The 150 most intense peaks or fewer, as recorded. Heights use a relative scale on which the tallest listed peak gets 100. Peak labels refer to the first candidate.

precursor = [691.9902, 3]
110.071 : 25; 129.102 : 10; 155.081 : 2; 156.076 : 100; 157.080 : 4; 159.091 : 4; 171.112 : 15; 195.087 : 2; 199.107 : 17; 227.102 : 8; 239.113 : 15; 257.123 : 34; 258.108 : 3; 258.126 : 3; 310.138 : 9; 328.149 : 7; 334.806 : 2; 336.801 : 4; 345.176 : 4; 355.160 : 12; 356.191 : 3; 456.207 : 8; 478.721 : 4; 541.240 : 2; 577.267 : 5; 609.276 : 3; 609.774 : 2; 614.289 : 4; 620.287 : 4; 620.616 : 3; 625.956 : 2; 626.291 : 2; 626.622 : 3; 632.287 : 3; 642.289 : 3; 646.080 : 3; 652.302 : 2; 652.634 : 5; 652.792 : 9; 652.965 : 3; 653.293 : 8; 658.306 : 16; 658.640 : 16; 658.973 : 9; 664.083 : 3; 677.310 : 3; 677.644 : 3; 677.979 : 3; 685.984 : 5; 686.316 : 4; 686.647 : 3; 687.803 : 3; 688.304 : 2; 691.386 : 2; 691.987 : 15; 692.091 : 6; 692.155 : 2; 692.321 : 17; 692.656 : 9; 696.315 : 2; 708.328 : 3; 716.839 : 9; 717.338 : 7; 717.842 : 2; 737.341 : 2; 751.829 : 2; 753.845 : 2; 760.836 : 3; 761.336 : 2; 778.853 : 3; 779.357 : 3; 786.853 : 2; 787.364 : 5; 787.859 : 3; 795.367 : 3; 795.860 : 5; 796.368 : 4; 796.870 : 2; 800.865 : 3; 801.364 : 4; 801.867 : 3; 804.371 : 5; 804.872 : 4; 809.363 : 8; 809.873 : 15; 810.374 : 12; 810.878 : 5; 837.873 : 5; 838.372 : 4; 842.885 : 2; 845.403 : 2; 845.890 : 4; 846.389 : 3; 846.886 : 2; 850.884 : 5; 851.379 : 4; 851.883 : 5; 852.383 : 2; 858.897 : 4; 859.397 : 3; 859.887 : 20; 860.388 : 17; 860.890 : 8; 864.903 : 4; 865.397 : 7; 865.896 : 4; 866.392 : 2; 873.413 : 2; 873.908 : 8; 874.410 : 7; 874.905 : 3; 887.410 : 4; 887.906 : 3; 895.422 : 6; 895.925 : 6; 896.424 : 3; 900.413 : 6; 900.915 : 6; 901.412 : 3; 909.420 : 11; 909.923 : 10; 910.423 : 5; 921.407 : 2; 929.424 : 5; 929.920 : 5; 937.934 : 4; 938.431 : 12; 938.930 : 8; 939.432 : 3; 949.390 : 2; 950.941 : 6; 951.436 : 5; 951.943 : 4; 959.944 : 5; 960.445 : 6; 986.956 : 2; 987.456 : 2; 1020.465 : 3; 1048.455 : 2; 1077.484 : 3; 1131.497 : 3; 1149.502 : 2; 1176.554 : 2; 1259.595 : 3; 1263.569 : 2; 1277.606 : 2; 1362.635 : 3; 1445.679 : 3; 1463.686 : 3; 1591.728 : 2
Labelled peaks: y1 156.076, y2 257.123, y3 356.191, y10^2+ 609.276, y11^2+ 652.792, y12^2+ 716.839, y13^2+ 809.873, y14^2+ 873.908, y15^2+ 938.431, y15^3+ 625.956, y16^2+ 986.956, y16^3+ 658.306, b2 199.107, b3 328.149, b4 456.207, b5 642.289, b13^2+ 795.860, b14^2+ 859.887, b15^2+ 909.420, b16^2+ 959.944, y2-H2O 239.113, y12-NH3^2+ 708.328, y13-NH3^2+ 801.364, y14-H2O^2+ 864.903, y14-NH3^2+ 865.397, y15-H2O^2+ 929.424, b3-H2O 310.138, b13-H2O^2+ 786.853, b14-H2O^2+ 850.884, b15-H2O^2+ 900.413, b16-H2O^2+ 950.941, a2 171.112, a5 614.289, parent-H2O^3+ 685.984, parent^3+ 691.987, int(PE) 227.102, int(EQ) 258.108, int(PEQ) 355.160, int(PEQW) 541.240, immonium H 110.071, immonium W 159.091, y1 isotope 157.080, y2 isotope 258.126, y10^2+ isotope 609.774, y15^3+ isotope 626.291, y15^3+ 2nd isotope 626.622, y11^2+ isotope 653.293, y16^3+ isotope 658.640, y16^3+ 2nd isotope 658.973, parent-H2O^3+ isotope 686.316, parent-H2O^3+ 2nd isotope 686.647, parent^3+ isotope 692.321, parent^3+ 2nd isotope 692.656, y12^2+ isotope 717.338, y12^2+ 2nd isotope 717.842, b13^2+ isotope 796.368, b13^2+ 2nd isotope 796.870, y13-NH3^2+ isotope 801.867, y13^2+ isotope 810.374, y13^2+ 2nd isotope 810.878, b14-H2O^2+ isotope 851.379, b14-H2O^2+ 2nd isotope 851.883, b14-H2O^2+ 3rd isotope 852.383, b14^2+ isotope 860.388, b14^2+ 2nd isotope 860.890, y14-NH3^2+ isotope 865.896, y14-NH3^2+ 2nd isotope 866.392, y14^2+ isotope 874.410, y14^2+ 2nd isotope 874.905, b15-H2O^2+ isotope 900.915, b15-H2O^2+ 2nd isotope 901.412, b15^2+ isotope 909.923, b15^2+ 2nd isotope 910.423, y15-H2O^2+ isotope 929.920, y15^2+ isotope 938.930, y15^2+ 2nd isotope 939.432, b16-H2O^2+ isotope 951.436, b16-H2O^2+ 2nd isotope 951.943, b16^2+ isotope 960.445, y16^2+ isotope 987.456
Shortlist:
1. TPEQWKSHRSYSCQVTH (prob. 0.99)
PTMs: none
Chemical formula: C89H132N28O28S
Theoretical neutral mass: 2072.9487 Da
Explained intensity: 74%
Measured neutral mass: 2072.949 Da
Stretches of unproven order: H8-C13

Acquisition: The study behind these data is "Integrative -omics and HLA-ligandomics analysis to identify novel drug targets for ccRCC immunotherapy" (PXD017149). The sample comes from Homo sapiens. Sample conditions: material: tumor tissue; clinical group: clear cell renal cell carcinoma; extract: HLA class II peptides (Tü39 and L243 immunoprecipitation). The spectra come from peptides that were not subjected to protease digestion. Acquisition: HCD on LTQ Orbitrap.